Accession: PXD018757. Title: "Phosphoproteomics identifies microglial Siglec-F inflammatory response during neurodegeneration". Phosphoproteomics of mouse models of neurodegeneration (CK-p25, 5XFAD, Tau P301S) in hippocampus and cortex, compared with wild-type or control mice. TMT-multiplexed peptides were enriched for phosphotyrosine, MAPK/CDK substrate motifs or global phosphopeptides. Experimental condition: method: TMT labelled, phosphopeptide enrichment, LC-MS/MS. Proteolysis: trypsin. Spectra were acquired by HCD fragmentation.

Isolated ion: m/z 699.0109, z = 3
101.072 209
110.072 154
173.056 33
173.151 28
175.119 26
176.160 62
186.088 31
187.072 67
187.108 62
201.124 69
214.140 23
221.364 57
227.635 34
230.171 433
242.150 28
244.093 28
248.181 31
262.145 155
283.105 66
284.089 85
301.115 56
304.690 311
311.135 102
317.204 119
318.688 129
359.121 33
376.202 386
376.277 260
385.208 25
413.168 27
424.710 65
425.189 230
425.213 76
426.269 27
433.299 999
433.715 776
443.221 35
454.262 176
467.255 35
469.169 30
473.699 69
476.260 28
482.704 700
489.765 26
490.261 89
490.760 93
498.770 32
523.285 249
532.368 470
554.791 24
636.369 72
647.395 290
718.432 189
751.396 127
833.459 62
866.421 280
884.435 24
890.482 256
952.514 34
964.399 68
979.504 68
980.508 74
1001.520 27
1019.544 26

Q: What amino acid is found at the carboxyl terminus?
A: The residue is lysine (K).

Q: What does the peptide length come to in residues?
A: The peptide has 15 residues.

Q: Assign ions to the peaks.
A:
mz,ion
376.277,y1
433.299,y2
532.368,y3
647.395,y4
718.432,y5
833.459,y6
890.482,y7
317.204,b1
454.262,b2
227.635,b2++
311.135,b3++
425.189,b5++
964.399,b6
482.704,b6++
1001.520,y8-NH3
523.285,b3-H3PO4
262.145,b3-H3PO4++
636.369,b4-H3PO4
318.688,b4-H3PO4++
751.396,b5-H3PO4
376.202,b5-H3PO4++
866.421,b6-H3PO4
433.715,b6-H3PO4++
473.699,b6-H2O++
979.504,b7-H3PO4
490.261,b7-H3PO4++
426.269,a2
173.056,int(GD)
186.088,int(QG)
187.072,int(DA)
242.150,int(LQ)
244.093,int(GDA)
301.115,int(QGD)
359.121,int(GDAD)
101.072,imm Q
110.072,imm H
230.171,tag ion
490.760,b7-H3PO4++ isotope
980.508,b7-H3PO4 isotope

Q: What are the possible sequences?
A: (tmt)-SHS(ph)LDDLQGDADVGK(tmt)
Certainty: secure, 99%

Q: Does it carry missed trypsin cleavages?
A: No, none.

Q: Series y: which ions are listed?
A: y1, y2, y3, y4, y5, y6 and y7.

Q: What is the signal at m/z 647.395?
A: The peak at m/z 647.395 is assigned to y4, which represents the last 4 residues (DVGK), charge 1+.